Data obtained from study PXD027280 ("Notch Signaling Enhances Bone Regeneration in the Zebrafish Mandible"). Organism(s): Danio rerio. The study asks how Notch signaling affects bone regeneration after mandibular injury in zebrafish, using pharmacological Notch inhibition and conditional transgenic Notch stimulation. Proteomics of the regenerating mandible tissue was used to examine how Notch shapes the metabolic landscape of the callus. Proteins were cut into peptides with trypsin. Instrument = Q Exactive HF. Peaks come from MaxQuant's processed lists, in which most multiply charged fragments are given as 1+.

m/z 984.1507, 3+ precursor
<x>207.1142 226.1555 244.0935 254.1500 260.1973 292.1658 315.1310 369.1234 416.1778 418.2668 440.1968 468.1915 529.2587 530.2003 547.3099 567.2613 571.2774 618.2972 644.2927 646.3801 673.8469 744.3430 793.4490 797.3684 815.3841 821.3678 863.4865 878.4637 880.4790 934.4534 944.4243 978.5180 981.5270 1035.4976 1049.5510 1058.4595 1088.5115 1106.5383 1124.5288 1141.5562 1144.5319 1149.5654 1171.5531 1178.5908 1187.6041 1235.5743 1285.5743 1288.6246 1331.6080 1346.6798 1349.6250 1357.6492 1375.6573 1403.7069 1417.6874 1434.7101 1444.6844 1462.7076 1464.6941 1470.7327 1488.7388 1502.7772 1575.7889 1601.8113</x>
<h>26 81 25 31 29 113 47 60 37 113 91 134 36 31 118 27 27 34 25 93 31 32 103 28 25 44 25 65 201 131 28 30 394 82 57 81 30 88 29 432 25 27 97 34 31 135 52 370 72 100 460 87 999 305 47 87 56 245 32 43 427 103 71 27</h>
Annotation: 226.1555 internal-KP, 244.0935 internal-EN, 260.1973 y2, 292.1658 b2, 315.1310 internal-AEN, 416.1778 internal-TAEN, 418.2668 y4, 547.3099 y5, 571.2774 y10++, 618.2972 b11++, 646.3801 y6, 793.4490 y7, 821.3678 b7, 880.4790 y8, 934.4534 b8, 981.5270 y9, 1035.4976 b9, 1106.5383 b10, 1124.5288 y10-NH3, 1141.5562 y10, 1144.5319 b20-NH3++, 1235.5743 b11, 1288.6246 y11, 1331.6080 b12-H2O, 1349.6250 b12, 1357.6492 y12-H2O, 1375.6573 y12, 1434.7101 a13, 1444.6844 b13-H2O, 1462.7076 b13, 1470.7327 y13-H2O, 1488.7388 y13, 1575.7889 b14
Rank 1: YKPESSEITAENIISFC(cam)TSFVEGTLK
Reliability: 0.99
Other possibilities: nothing close
Explained intensity: 75%
Cleavages seen: 18 of 25
Order taken from the database: Y1-K2, P3-E7, G23-T24, L25-K26